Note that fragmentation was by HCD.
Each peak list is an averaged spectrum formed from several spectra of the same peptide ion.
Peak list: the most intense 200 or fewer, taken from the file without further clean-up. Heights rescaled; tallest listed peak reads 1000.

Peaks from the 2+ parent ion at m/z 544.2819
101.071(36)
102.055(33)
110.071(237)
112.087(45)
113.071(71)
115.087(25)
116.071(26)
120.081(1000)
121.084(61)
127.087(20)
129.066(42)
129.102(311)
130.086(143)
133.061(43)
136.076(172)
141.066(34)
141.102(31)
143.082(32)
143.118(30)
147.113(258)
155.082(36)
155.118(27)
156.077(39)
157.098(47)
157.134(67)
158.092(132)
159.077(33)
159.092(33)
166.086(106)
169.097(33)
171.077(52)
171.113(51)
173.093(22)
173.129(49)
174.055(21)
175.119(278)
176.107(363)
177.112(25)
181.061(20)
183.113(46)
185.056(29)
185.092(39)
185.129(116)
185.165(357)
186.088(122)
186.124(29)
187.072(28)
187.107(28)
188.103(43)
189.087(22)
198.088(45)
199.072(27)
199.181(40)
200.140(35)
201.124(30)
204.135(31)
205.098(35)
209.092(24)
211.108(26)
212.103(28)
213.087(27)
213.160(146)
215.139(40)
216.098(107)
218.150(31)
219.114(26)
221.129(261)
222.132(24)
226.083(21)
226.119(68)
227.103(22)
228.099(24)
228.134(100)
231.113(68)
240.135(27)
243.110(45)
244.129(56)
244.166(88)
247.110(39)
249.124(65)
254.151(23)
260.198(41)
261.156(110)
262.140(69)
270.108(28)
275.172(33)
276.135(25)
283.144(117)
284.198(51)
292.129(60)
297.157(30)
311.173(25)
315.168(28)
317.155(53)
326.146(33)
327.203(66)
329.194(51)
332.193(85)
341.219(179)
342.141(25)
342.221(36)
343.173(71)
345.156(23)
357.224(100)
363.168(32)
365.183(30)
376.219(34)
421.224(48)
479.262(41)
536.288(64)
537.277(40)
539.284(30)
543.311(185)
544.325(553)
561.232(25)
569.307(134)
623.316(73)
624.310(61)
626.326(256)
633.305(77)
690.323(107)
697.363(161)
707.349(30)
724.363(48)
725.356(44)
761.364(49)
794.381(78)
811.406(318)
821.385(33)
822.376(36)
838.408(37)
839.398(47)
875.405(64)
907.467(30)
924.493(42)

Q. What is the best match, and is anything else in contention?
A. VLNAGPDVM(ox)R
ID confidence: 99%

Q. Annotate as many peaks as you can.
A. 112.087 imm. R-NH3, 158.092 y1-NH3, 175.119 y1, 185.165 a2, 213.160 b2, 317.155 y5 2+, 327.203 b3, 357.224 y3-CH4SO, 421.224 y3, 569.307 y5-CH4SO, 626.326 y6-CH4SO, 633.305 y5, 690.323 y6, 697.363 y7-CH4SO, 761.364 y7, 811.406 y8-CH4SO, 875.405 y8, 924.493 y9-CH4SO

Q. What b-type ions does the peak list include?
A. b2 and b3.

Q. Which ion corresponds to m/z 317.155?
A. m/z 317.155 is assigned as y5 2+, that is, the last 5 residues (PDVMR), charge 2+.

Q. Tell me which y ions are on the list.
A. y1, y3, y5, y6, y7 and y8.